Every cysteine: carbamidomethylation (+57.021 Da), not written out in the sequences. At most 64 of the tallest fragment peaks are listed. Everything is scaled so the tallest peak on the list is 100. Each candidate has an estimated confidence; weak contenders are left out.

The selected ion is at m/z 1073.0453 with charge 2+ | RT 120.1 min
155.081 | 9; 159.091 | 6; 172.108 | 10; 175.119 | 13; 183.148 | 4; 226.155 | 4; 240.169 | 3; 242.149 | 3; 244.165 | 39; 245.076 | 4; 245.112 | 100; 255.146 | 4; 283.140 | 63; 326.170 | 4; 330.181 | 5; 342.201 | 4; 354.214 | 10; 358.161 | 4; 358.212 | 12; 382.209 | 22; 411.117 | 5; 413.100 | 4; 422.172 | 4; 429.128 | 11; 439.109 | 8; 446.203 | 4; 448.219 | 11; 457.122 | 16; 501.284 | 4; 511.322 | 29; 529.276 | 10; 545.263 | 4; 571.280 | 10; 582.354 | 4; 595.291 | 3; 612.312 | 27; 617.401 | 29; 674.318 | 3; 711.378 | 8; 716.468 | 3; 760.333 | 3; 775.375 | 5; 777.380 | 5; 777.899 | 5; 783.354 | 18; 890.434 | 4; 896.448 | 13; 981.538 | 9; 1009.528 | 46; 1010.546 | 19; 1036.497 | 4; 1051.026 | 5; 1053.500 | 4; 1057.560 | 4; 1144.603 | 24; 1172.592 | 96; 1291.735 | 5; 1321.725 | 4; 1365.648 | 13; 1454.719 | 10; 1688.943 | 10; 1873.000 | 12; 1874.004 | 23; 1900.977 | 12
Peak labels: {"y2": 245.11, "b10": 1172.59, "int(PGQ)": 283.14, "b9": 1009.53, "int(PGQV)": 382.21, "b7": 783.35, "b8": 896.45, "b17": 1900.98, "int(PGQVF)": 529.28, "b13": 1454.72, "b5": 571.28, "a9": 981.54, "y3-H2O": 326.17, "int(YPGQ)": 446.20, "int(DLI)": 342.20}
First choice: DAIRDPDLIYPGQVFTVPE
Reliability: high
Other possibilities: none
Error: -1.4 ppm; Intensity explained: 48%; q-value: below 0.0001; From protein: LysM domain protein (SPO2336, Q5LQZ6); Species: Ruegeria pomeroyi; Precursor neutral mass: 2144.076 Da

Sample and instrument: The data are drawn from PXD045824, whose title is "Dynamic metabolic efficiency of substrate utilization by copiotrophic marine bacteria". Species in the dataset: Alteromonas macleodii and Ruegeria pomeroyi DSS-3. Recorded for this sample: strain: DSS-3; material: cells; medium: acetate. Proteolysis was carried out with trypsin. Which instrument? Orbitrap Fusion.